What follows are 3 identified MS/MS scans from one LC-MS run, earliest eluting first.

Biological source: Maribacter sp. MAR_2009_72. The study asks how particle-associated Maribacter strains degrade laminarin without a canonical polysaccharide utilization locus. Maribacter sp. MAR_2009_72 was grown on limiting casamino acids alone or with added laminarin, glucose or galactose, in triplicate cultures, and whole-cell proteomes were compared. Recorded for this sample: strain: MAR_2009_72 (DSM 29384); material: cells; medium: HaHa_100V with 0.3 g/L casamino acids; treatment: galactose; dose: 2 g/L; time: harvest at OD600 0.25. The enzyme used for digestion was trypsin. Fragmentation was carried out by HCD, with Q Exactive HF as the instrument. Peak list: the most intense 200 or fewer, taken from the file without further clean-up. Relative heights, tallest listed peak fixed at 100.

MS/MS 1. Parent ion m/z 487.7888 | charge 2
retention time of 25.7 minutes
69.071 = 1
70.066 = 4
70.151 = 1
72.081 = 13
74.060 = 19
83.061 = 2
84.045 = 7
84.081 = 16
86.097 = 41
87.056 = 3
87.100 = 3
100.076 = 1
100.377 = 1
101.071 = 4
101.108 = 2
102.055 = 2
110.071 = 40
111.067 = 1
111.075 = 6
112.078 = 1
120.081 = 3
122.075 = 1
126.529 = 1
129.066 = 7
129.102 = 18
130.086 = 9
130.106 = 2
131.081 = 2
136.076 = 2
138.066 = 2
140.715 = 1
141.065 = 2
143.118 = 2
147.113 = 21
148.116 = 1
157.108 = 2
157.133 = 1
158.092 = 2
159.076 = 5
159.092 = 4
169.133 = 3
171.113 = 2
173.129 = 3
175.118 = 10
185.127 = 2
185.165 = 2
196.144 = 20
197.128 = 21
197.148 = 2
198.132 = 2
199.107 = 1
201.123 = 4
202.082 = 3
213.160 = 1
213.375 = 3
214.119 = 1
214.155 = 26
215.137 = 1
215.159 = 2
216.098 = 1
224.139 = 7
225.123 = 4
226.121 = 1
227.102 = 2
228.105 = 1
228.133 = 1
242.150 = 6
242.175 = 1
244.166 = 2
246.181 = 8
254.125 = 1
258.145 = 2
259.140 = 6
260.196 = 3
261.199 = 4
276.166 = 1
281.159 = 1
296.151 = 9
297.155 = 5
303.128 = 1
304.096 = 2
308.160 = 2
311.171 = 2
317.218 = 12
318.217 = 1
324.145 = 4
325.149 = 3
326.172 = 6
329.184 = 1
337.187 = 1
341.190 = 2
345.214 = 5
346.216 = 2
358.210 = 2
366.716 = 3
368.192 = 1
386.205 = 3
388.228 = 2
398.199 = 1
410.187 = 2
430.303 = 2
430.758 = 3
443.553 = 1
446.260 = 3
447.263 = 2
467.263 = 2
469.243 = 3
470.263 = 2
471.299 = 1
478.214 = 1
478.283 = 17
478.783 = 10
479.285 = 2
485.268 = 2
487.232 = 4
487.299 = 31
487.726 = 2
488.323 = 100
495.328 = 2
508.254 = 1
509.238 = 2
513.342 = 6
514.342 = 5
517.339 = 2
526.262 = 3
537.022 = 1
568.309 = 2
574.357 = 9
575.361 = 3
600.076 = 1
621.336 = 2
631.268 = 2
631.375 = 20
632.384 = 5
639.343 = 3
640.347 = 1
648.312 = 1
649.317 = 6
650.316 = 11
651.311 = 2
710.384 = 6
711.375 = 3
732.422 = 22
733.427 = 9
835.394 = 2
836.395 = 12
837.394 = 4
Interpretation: QITGGSIAVK selected as M+1 (almost certain)
Theoretical neutral mass: 972.5604 Da | Cleavages seen: 8 of 9 | Observed mass: 973.563 Da (M+1 peak) | Residues whose order the peaks leave open: Q1-I2
Peak assignments: 72.08: Imm-V, 74.06: Imm-T, 84.05: Imm-Q-17, 84.08: Imm-K-17, 86.10: Imm-L/I, 87.10: Imm-L/I+i, 101.07: a1, 101.11: Imm-K, 129.10: y1-18, 130.09: y1-17, 130.11: y1-18+i, 131.08: internal TG-28, 141.07: internal TG-18, 143.12: internal AV-28, 147.11: y1, 148.12: y1+i, 157.13: internal IA-28, 159.08: internal TG, 171.11: internal AV, 173.13: internal SI-28, 185.13: internal IA, 197.13: internal IT-18, 198.13: internal IT-18+i, 201.12: internal SI, 202.08: internal GGS, 214.16: a2, 215.14: internal IT, 215.16: a2+i, 216.10: internal TGG, 224.14: b2-18, 225.12: b2-17, 242.15: b2, 246.18: y2, 258.15: internal GSI, 303.13: internal TGGS, 317.22: y3, 318.22: y3+i, 326.17: b3-17, 329.18: internal ITGG, 366.72: y8^2, 430.30: y4, 478.28: p-18^2, 478.78: p-18^2+i, 479.29: p-18^2+2i, 517.34: y5, 526.26: b6-18, 574.36: y6, 575.36: y6+i, 631.38: y7, 632.38: y7+i, 639.34: b7-18, 640.35: b7-18+i, 710.38: b8-18, 711.38: b8-17, 732.42: y8, 733.43: y8+i

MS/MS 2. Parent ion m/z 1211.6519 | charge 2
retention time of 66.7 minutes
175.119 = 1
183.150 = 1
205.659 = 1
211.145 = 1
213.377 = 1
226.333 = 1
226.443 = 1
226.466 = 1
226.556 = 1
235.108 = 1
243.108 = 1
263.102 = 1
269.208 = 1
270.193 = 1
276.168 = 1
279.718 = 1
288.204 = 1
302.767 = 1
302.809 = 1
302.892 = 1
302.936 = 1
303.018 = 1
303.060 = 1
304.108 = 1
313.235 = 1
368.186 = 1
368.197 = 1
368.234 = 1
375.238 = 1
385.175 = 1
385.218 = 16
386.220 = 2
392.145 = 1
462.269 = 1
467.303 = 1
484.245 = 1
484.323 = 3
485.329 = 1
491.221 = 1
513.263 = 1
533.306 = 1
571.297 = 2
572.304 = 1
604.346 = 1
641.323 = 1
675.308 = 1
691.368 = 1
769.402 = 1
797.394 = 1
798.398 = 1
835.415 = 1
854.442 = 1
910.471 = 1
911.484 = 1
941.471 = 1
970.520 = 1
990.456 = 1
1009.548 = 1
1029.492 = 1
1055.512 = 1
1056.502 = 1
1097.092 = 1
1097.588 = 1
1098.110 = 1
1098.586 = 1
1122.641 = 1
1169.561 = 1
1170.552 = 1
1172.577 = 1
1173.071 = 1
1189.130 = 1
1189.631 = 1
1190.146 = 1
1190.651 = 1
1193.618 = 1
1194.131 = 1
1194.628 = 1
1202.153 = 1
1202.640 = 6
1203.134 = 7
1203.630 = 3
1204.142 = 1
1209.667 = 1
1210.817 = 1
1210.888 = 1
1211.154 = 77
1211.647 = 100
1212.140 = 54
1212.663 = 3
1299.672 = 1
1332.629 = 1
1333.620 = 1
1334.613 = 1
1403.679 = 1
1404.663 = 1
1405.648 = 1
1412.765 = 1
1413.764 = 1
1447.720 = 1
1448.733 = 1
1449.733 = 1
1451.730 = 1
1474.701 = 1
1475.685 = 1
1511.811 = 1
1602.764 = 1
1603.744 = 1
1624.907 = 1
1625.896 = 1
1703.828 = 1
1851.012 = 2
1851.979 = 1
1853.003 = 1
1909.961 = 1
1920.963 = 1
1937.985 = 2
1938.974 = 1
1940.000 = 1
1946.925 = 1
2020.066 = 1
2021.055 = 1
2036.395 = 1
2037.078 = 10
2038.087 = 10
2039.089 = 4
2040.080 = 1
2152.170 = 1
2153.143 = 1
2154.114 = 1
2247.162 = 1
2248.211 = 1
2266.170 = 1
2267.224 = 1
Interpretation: RLDWPELVLSNQTQQEVPLR selected as M+1 (almost certain)
Theoretical neutral mass: 2420.2812 Da | Cleavages seen: 14 of 19 | Observed mass: 2421.289 Da (M+1 peak) | Residues whose order the peaks leave open: R1-L2, P5-E6, T13-E16
Peak assignments: 175.12: y1, 183.15: internal PL-28, 211.15: internal PL, 243.11: internal NQ, 270.19: b2, 288.20: y2, 368.20: b3-17, 368.23: y3-17, 385.22: b3, 386.22: b3+i, 467.30: y4-17, 484.32: y4, 485.33: y4+i, 571.30: b4, 572.30: b4+i, 641.32: y11-18^2, 769.40: a6, 797.39: b6, 798.40: b6+i, 910.47: b7, 970.52: y8, 1009.55: b8, 1098.59: y9, 1122.64: b9, 1202.15: p-18^2, 1202.64: p-17^2, 1203.13: p-17^2+i, 1203.63: p-17^2+2i, 1204.14: p-17^2+3i, 1209.67: b10, 1211.15: p^2, 1211.65: p^2+i, 1212.14: p^2+2i, 1299.67: y11, 1412.77: y12, 1413.76: y12+i, 1511.81: y13, 1624.91: y14, 1851.01: y16, 1920.96: b16-17, 1937.99: b16, 1938.97: b16+i, 2020.07: y17-17, 2021.06: y17-17+i, 2037.08: b17, 2038.09: b17+i, 2039.09: b17+2i, 2040.08: b17+3i, 2247.16: b19

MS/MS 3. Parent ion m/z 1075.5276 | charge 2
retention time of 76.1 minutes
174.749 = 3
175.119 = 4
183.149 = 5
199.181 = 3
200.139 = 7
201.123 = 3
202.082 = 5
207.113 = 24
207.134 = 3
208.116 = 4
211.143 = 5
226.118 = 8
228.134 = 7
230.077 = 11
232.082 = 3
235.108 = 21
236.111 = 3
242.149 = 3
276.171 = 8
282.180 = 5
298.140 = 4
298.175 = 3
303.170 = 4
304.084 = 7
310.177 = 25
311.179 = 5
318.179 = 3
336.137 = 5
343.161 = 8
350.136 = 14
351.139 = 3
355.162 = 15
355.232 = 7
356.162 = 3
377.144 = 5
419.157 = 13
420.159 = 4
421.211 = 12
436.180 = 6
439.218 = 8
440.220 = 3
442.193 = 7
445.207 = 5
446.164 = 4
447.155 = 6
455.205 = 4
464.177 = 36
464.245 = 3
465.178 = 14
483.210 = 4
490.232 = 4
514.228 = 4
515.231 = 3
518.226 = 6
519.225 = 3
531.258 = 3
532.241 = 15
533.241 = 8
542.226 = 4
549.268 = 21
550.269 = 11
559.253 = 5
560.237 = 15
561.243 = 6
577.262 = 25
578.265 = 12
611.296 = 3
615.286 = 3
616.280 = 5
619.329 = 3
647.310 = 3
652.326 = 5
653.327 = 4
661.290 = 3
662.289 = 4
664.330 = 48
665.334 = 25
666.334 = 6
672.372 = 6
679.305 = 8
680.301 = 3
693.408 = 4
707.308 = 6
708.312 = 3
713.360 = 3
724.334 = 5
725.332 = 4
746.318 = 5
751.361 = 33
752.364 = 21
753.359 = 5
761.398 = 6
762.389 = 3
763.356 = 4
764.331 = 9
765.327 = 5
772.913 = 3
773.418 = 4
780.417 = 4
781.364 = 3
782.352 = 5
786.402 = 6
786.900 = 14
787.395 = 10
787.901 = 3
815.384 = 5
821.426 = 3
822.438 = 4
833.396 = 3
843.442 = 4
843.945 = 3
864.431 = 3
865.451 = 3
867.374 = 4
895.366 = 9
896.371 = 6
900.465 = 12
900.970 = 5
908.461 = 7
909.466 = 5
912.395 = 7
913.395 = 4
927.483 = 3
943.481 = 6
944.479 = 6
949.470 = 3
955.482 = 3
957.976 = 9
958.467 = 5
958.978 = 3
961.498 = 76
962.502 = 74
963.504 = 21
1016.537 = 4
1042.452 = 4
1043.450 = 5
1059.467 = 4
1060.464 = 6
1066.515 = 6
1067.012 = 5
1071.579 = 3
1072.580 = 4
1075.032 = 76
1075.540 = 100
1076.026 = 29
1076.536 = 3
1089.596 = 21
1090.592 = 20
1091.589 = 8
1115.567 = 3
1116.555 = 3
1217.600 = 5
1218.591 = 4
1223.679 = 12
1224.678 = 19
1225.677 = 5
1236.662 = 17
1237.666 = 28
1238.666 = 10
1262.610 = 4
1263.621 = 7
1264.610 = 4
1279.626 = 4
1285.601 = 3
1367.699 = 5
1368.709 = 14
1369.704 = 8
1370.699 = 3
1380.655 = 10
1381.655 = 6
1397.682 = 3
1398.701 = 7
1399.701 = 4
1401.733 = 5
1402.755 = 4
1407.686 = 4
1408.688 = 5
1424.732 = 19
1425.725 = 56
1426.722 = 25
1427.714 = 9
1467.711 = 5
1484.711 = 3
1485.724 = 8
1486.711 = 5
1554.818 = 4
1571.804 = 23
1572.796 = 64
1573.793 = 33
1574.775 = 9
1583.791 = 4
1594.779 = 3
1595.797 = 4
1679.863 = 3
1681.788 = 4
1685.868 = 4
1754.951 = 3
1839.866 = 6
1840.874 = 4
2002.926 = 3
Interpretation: SFDNIFGMFKPISPQEYK selected as M+2 (almost certain)
Theoretical neutral mass: 2147.0398 Da | Cleavages seen: 13 of 17 | Observed mass: 2149.041 Da (M+2 peak) | Residues whose order the peaks leave open: S1-F2, P11-I12, P14-Q15, Y17-K18
Peak assignments: 183.15: internal PI-28, 200.14: internal NI-28, 201.12: internal IS, 202.08: internal DN-28, 207.11: a2, 208.12: a2+i, 211.14: internal PI, 226.12: internal PQ, 228.13: internal NI, 230.08: internal DN, 235.11: b2, 236.11: b2+i, 276.17: internal FK, 298.18: internal PIS, 310.18: y2, 311.18: y2+i, 318.18: internal IFG, 336.14: internal FGM, 343.16: internal DNI, 350.14: b3, 351.14: b3+i, 355.16: internal PQE, 356.16: internal PQE+i, 377.14: internal FDN, 421.21: y3-18, 436.18: a4, 439.22: y3, 440.22: y3+i, 442.19: internal SPQE, 446.16: b4-18, 447.16: b4-17, 464.18: b4, 465.18: b4+i, 483.21: internal FGMF, 490.23: internal FDNI, 518.23: internal PQEY, 519.23: internal PQEY+i, 549.27: y4-18, 550.27: y4-18+i, 559.25: b5-18, 560.24: b5-17, 561.24: b5-17+i, 577.26: b5, 578.27: b5+i, 647.31: y5-17, 652.33: internal PISPQE, 653.33: internal PISPQE+i, 664.33: y5, 665.33: y5+i, 666.33: y5+2i, 707.31: b6-17, 708.31: b6-17+i, 724.33: b6, 725.33: b6+i, 751.36: y6, 752.36: y6+i, 764.33: b7-17, 786.40: y13^2, 786.90: y13^2+i, 787.40: y13^2+2i, 787.90: y13^2+3i, 895.37: b8-17, 896.37: b8-17+i, 912.40: b8, 913.40: b8+i, 943.48: y8-18, 944.48: y8-18+i, 961.50: y8, 962.50: y8+i, 963.50: y8+2i, 1059.47: b9, 1060.46: b9+i, 1071.58: y9-18, 1072.58: y9-17, 1089.60: y9, 1090.59: y9+i, 1091.59: y9+2i, 1236.66: y10, 1237.67: y10+i, 1238.67: y10+2i, 1367.70: y11, 1368.71: y11+i, 1369.70: a12, 1370.70: a12+i, 1380.66: b12-17, 1381.66: b12-17+i, 1397.68: b12, 1407.69: y12-17, 1408.69: y12-17+i, 1424.73: y12, 1425.73: y12+i, 1426.72: y12+2i, 1427.71: y12+3i, 1467.71: b13-17, 1484.71: b13, 1485.72: b13+i, 1571.80: y13, 1572.80: y13+i, 1573.79: y13+2i